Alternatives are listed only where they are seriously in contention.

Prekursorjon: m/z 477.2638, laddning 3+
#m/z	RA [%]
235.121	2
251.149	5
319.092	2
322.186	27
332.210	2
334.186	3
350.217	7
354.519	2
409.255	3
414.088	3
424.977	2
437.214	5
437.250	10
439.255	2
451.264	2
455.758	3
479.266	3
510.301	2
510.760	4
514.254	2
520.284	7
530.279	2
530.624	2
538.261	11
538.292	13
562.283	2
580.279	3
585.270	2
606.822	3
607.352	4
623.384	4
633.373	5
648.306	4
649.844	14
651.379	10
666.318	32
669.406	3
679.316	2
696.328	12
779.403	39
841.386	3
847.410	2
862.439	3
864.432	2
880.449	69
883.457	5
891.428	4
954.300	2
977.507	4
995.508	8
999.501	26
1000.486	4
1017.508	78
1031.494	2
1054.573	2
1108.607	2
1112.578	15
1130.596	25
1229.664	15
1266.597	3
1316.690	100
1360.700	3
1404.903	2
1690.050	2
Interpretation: ISVIHTLQTDFR
ID confidence: secure
Other contenders: none
PTMs: none; Elemental formula: C64H104N18O19; Precursor mass error: -2.1 ppm; Explained intensity: 79%; Backbone bonds with an ion: 10 of 11; Order taken from the database: F11-R12
Fragment assignments:
mz,ion
1316.69,y11
1017.51,y8
880.45,y7
779.40,y6
666.32,y5
322.19,y2
999.50,y8-H2O
1130.60,y9
1112.58,y9-H2O
1229.66,y10
649.84,y11-H2O^2
538.26,y4
437.25,internal-SVIH
651.38,b6
350.22,internal-VIH
251.15,internal-IH
633.37,b6-H2O
437.21,y3
623.38,a6
648.31,y5-H2O
1000.49,y8-NH3
862.44,y7-H2O
606.82,y10-NH3^2
1108.61,b10
451.26,internal-VIHT

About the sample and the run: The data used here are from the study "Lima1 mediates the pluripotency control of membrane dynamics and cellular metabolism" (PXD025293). The sample was sourced from Mus musculus. The study examines the role of Lima1 in mouse embryos and pluripotent stem cells, including its control by the naive pluripotency circuit and its function in membrane blebbing and mitochondrial energetics. This proteomics dataset identifies potential Lima1 interactors by proximity-dependent biotinylation followed by enrichment of biotinylated peptides. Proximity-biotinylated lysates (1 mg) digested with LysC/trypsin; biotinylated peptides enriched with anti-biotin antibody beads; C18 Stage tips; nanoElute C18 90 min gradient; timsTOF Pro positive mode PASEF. Recorded for this sample: treatment: proximity-dependent biotinylation of Lima1 interactors; extract: anti-biotin antibody enrichment of biotinylated peptides. Protease for the digest: trypsin. Instrument of acquisition: timsTOF Pro. Fragment m/z values are singly charged equivalents where a charge could be assigned, and as recorded otherwise.